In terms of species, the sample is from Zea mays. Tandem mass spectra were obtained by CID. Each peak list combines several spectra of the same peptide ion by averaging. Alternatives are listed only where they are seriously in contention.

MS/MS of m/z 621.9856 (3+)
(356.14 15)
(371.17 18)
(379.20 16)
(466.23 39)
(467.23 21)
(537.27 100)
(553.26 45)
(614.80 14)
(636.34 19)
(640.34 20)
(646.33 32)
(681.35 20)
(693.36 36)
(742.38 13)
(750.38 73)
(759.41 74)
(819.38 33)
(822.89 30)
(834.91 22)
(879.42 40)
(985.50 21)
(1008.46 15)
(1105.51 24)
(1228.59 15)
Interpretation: FKPC(cam)IIPEEGGVASGFR - 99%
PTMs: carbamidomethylation on C4; Elemental formula: C84H130N22O24S
Annotated peaks:
537.27	y5
759.41	b6
750.38	y8
553.26	y11²⁺
879.42	y9
466.23	y4
693.36	y7
646.33	b5
1105.51	y11
985.50	b8
636.34	y6
371.17	int. PC(cam)I
379.20	y3
356.14	int. PEE
1008.46	y10
1228.59	b11
614.80	b11²⁺
742.38	b6-NH3